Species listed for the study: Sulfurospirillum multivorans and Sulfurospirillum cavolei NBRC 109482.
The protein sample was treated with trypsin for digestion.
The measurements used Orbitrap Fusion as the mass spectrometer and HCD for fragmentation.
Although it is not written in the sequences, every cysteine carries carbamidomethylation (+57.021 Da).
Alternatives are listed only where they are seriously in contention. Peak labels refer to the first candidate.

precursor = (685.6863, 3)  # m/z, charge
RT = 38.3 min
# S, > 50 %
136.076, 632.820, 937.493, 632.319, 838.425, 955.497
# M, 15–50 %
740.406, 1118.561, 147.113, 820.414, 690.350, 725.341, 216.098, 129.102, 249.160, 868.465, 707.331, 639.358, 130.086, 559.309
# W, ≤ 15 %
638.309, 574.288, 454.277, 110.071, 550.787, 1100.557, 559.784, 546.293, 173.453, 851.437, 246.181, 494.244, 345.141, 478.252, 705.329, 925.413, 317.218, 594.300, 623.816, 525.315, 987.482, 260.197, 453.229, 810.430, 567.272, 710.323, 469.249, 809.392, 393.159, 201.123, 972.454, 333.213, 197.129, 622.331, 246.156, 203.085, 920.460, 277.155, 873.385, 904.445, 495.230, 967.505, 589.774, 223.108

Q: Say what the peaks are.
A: y1 +K at 147.11, y2 +V at 246.18, y3 +A at 317.22, y4 +H at 454.28, y5 +A at 525.32, y6 +N at 639.36, y7 +T at 740.41, y8 +Q at 868.47, y9 +S at 955.50, y9 2+ at 478.25, y10 +Y at 1118.56, y10 2+ at 559.78, b2 +MA at 203.09, b4 +LH at 453.23, b5 +N at 567.27, b6 +A at 638.31, b7 +S at 725.34, b8 +L at 838.43, b9 +V at 937.49, b9 2+ at 469.25, b10 +Y at 1100.56, b10 2+ at 550.79, b11 2+ +S at 594.30, y1-H2O at 129.10, y1-NH3 at 130.09, y6-NH3 at 622.33, y8-NH3 at 851.44, b7-H2O at 707.33, b8-H2O at 820.41, b9-NH3 at 920.46, a8 at 810.43, int(SL) at 201.12, int(SQ) at 216.10, imm. H at 110.07, imm. Y at 136.08

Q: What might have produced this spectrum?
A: MALHNASLVYSQTNAHAVK
Posterior probability: 99%

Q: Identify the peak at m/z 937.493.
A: mz=937.493; ion=b9; description=the first 9 residues (MALHNASLV), charge 1+

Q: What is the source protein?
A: 3-methyl-2-oxobutanoate hydroxymethyltransferase (panB, A0AA86E1K0, Sulfurospirillum multivorans), residues 91 to 109.

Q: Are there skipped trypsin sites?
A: Count: 0.

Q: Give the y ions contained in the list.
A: y1, y2, y3, y4, y5, y6, y7, y8, y9 and y10.